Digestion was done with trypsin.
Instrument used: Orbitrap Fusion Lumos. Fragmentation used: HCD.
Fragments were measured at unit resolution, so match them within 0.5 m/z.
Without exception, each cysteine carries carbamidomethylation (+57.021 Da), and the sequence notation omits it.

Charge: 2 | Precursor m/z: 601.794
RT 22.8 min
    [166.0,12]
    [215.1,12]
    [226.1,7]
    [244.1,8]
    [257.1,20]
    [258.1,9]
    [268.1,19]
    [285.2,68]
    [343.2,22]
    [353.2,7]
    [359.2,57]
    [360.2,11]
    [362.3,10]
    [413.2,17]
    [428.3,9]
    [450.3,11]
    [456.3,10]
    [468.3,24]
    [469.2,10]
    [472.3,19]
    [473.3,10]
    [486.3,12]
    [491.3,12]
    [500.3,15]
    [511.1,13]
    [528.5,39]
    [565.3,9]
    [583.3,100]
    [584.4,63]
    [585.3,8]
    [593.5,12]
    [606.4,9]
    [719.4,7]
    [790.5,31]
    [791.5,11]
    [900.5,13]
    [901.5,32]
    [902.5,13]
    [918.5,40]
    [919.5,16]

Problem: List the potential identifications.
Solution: FHQALDESQK, high

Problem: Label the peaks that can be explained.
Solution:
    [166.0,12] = unknown
    [215.1,12] = unknown
    [226.1,7] = unknown
    [244.1,8] = unknown
    [257.1,20] = a2+ or y2-H2O+
    [258.1,9] = unknown
    [268.1,19] = unknown
    [285.2,68] = b2+
    [343.2,22] = unknown
    [353.2,7] = unknown
    [359.2,57] = unknown
    [360.2,11] = unknown
    [362.3,10] = y3+
    [413.2,17] = b3+
    [428.3,9] = unknown
    [450.3,11] = unknown
    [456.3,10] = a4+
    [468.3,24] = unknown
    [469.2,10] = unknown
    [472.3,19] = unknown
    [473.3,10] = unknown
    [486.3,12] = unknown
    [491.3,12] = y4+
    [500.3,15] = unknown
    [511.1,13] = unknown
    [528.5,39] = y9++
    [565.3,9] = unknown
    [583.3,100] = unknown
    [584.4,63] = unknown
    [585.3,8] = unknown
    [593.5,12] = unknown
    [606.4,9] = y5+
    [719.4,7] = y6+
    [790.5,31] = y7+
    [791.5,11] = y7+ isotope
    [900.5,13] = y8-H2O+
    [901.5,32] = y8-NH3+
    [902.5,13] = y8-NH3+ isotope
    [918.5,40] = y8+
    [919.5,16] = y8+ isotope

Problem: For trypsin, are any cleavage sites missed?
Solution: None present.

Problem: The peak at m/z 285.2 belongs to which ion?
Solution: m/z: 285.2 | Ion: b2+ | Description: the first 2 residues (FH), charge 1+

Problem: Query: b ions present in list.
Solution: b2 and b3.